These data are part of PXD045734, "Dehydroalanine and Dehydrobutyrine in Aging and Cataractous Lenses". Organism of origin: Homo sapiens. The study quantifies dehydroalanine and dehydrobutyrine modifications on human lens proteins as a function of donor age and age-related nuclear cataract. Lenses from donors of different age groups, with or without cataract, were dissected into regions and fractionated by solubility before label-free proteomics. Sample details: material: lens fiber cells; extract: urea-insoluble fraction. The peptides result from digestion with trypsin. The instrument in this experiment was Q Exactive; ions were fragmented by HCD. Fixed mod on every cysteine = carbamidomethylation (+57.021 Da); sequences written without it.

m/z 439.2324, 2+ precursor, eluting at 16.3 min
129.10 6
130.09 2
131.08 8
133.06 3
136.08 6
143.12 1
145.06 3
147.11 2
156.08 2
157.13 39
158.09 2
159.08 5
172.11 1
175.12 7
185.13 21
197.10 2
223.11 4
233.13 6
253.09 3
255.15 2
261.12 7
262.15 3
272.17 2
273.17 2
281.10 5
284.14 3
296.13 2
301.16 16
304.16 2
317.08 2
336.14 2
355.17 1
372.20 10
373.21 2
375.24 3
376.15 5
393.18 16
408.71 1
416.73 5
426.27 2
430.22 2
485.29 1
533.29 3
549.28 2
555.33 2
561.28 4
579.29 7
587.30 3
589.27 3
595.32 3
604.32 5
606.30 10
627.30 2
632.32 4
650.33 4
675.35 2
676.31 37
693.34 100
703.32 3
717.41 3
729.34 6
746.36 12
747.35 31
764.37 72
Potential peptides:
1) IASGRPYN (99%)
Modifications: none
Calculated monoisotopic mass: 876.4454 Da
Precursor error: +5.6 ppm
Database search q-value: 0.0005
From protein: Betaine--homocysteine S-methyltransferase 1 (BHMT, Q93088)
Measured neutral mass: 876.450 Da
Stretches of unproven order: none
What each peak is:
131.08,AS-CO internal
133.06,y(1)
136.08,Imm-Y
145.06,SG internal
157.13,a(2)
159.08,AS internal
185.13,b(2)
233.13,PY-CO internal
261.12,PY internal
296.13,y(2)
301.16,SGR internal
372.20,ASGR internal
373.21,b(7) 2+
376.15,y(3)-NH3
393.18,y(3)
430.22,prec-H2O 2+
485.29,b(5)
549.28,y(4)
589.27,y(5)-NH3
606.30,y(5)
676.31,y(6)-NH3
693.34,y(6)
746.36,y(7)-H2O
747.35,y(7)-NH3
764.37,y(7)